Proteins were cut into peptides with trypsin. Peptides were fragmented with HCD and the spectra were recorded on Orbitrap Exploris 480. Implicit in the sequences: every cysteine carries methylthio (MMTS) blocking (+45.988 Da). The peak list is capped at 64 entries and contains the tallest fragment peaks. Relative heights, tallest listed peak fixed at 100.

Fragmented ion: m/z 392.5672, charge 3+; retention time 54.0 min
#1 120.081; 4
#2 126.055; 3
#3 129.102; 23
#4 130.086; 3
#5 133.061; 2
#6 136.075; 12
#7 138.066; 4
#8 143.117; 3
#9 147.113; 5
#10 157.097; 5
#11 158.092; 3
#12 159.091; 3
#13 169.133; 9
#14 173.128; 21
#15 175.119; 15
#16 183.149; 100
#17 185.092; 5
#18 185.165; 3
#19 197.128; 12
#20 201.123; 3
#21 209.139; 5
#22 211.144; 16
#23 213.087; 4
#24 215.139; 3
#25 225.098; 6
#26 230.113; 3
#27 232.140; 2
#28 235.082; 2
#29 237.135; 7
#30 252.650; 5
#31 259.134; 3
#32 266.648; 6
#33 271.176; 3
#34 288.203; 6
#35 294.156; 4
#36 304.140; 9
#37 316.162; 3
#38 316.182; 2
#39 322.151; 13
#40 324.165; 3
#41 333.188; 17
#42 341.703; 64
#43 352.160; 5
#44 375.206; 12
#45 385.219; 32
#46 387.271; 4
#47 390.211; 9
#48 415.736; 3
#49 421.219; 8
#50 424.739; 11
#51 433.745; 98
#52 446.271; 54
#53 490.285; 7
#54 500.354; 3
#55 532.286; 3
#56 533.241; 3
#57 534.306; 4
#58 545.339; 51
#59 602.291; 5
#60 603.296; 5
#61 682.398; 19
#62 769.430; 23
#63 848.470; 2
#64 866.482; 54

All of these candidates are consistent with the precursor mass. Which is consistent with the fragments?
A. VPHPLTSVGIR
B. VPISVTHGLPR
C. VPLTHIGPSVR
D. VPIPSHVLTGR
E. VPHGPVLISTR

D
Per candidate, the matched b and y ions number 4 for A, 5 for B, 5 for C, 14 for D and 3 for E.

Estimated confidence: 99%
What each peak is: 183.149 [internal PI-CO]; 433.745 [y8++]; 341.703 [y6++]; 446.271 [y4+]; 866.482 [y8+]; 545.339 [y5+]; 385.219 [y7++]; 769.430 [y7+]; 682.398 [y6+]; 333.188 [y3+]; 211.144 [internal PI]; 175.119 [y1+]; 322.151 [internal PSH]; 197.128 [b2+]; 424.739 [y8-H2O++]; 169.133 [a2+]; 304.140 [internal PSH-H2O]; 421.219 [internal PSHV]; 490.285 [y9++]; 237.135 [internal HV]; 225.098 [internal SH]; 185.092 [internal PS]; 157.097 [internal PS-CO]; 209.139 [internal HV-CO]; 534.306 [internal PSHVL]; 324.165 [internal SHV]; 532.286 [internal PIPSH]; 158.092 [y1-NH3+]; 215.139 [internal LT]; 316.162 [y3-NH3+]; 848.470 [y8-H2O+]; 232.140 [y2+]; 316.182 [b6++]